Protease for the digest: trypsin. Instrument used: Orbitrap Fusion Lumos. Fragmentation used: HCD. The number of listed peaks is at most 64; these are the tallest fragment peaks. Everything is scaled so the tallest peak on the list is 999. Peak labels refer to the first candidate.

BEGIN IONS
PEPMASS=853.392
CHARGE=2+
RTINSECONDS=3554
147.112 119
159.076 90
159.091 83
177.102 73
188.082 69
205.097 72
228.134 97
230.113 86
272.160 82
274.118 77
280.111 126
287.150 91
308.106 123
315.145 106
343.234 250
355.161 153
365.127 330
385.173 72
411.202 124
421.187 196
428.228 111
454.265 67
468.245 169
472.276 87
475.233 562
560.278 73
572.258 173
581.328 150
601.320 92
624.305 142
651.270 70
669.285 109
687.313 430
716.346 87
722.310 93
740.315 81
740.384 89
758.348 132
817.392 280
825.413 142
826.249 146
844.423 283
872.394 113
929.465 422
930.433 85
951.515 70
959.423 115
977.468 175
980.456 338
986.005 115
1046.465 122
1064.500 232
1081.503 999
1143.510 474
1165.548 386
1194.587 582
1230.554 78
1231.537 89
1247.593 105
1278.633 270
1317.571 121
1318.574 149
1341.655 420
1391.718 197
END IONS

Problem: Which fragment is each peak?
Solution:
- y1, 147.112
- a2, 177.102
- b2, 205.097
- y3, 343.234
- b3, 365.127
- internal C(+57.02)FI, 421.187
- y4-H2O, 454.265
- y4, 472.276
- y5, 601.320
- y6, 716.346
- y7, 817.392
- y8, 980.456
- y9, 1081.503
- y10, 1194.587
- y11, 1341.655

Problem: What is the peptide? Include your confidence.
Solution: GFC(+57.02)FITYTDEEPVK
Confidence: secure
Apparently also in the isolation window: SAIPEQIISSTLSSPSSNAPDPC(+57.02)AK [z=3] - b2 159.076, b3 272.160, y4 475.233, y6 687.313, y7 758.348, y8 872.394, y9 959.423, y11 1143.510, y13 1317.571